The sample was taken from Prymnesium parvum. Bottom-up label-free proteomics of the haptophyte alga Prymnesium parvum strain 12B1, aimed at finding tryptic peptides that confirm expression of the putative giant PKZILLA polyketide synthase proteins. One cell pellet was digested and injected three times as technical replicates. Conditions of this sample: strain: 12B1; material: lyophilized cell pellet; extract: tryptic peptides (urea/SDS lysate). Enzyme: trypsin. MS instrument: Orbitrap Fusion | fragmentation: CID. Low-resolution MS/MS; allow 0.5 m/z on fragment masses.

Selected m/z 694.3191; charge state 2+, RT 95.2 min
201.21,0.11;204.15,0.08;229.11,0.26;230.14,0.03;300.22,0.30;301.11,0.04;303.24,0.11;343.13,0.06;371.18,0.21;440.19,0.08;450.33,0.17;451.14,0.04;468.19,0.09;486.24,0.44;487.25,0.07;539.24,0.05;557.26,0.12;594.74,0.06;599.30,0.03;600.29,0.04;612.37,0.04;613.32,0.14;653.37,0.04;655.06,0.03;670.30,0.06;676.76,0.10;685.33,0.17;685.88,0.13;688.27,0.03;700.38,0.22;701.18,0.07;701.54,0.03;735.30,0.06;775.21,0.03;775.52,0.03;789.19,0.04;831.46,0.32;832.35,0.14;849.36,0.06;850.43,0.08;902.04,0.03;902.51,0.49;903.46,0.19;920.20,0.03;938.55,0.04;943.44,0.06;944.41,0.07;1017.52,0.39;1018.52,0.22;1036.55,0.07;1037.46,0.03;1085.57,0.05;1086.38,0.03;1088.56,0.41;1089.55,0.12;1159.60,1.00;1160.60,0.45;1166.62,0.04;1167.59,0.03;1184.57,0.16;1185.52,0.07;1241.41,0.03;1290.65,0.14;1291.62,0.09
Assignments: 204.15 is y2 | 303.24 is y3 | 450.33 is y4 | 613.32 is y5 | 700.38 is y6 | 831.46 is y7 | 902.51 is y8 | 1017.52 is y9 | 1088.56 is y10 | 1159.60 is y11 | 1290.65 is y12 | 229.11 is b2 | 300.22 is b3 | 371.18 is b4 | 486.24 is b5 | 557.26 is b6 | 688.27 is b7 | 775.21 is b8 | 938.55 is b9 | 1085.57 is b10 | 1184.57 is b11 | 468.19 is b5-H2O | 539.24 is b6-H2O | 670.30 is b7-H2O | 1166.62 is b11-H2O | 201.21 is a2 | 343.13 is a4 | 685.33 is p-H2O 2+ | 451.14 is y4 iso1 | 487.25 is b5 iso1 | 832.35 is y7 iso1 | 903.46 is y8 iso1 | 1018.52 is y9 iso1 | 1086.38 is b10 iso1 | 1089.55 is y10 iso1 | 1160.60 is y11 iso1 | 1167.59 is b11-H2O iso1 | 1185.52 is b11 iso1 | 1291.62 is y12 iso1
Proposed sequence: PMAADAMSYFVGK
P(correct): 99%
Formula: C62H94N14O18S2
Theoretical neutral mass: 1386.6312 Da
Intensity explained: 85%
Source protein: Uncharacterized protein (AB1Y20_011558, A0AB34IJH0)
Position in protein: 127-139
Protein's organism: Prymnesium parvum
Precursor neutral mass: 1386.624 Da